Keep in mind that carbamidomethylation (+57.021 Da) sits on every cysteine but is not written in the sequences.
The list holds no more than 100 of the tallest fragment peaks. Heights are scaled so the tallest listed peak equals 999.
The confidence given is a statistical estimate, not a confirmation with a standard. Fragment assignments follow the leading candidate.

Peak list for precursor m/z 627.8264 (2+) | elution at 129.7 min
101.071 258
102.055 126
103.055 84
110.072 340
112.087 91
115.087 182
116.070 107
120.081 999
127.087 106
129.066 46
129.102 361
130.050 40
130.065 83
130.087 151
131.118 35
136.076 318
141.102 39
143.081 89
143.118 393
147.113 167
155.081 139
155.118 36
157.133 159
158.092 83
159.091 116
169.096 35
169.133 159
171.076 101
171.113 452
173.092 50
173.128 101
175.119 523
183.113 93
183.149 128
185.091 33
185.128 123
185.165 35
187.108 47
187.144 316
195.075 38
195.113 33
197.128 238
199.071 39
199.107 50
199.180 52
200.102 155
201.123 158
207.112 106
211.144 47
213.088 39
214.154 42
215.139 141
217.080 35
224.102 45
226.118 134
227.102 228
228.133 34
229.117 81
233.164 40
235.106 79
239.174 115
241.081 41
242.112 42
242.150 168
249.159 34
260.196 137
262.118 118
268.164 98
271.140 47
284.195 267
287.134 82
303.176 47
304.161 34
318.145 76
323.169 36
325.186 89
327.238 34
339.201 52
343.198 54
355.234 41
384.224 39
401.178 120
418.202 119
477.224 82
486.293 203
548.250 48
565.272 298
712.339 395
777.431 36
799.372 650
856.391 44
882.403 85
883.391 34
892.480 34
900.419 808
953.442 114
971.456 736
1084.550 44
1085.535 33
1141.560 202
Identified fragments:
Imm-E: 102.055
Imm-R-17: 112.087
Imm-F: 120.081
a2: 143.118
internal AT-18: 155.081
internal LA-28: 157.133
y1-17: 158.092
b2: 171.113
internal AT: 173.092
y1: 175.119
internal LA: 185.128
internal SF-28: 207.112
internal SF: 235.106
internal GLA: 242.150
internal FN: 262.118
b3: 284.195
y2-17: 287.134
y2: 304.161
a4: 327.238
internal GLAT: 343.198
b4: 355.234
y3-17: 401.178
y3: 418.202
y8-18(2+): 477.224
y4-17: 548.250
y4: 565.272
y5: 712.339
y6: 799.372
y7-18: 882.403
y7-17: 883.391
y7: 900.419
y8-18: 953.442
y8: 971.456
y10: 1141.560
Possible sequences:
#1 LGLATSFFNER (confidence 99%)
Calculated monoisotopic mass: 1253.6404 Da; Error: -1.7 ppm; Share of listed intensity explained: 55%; Cleavages seen: 10 of 10; Source protein: ATP-dependent RNA helicase DDX3X (DDX3X, O00571); Residues: 538-548

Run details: Sample organism: Homo sapiens. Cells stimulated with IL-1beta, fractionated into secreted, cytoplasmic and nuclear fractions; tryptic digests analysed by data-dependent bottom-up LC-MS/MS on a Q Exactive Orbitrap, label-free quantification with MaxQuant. Ion dissociation was performed by HCD.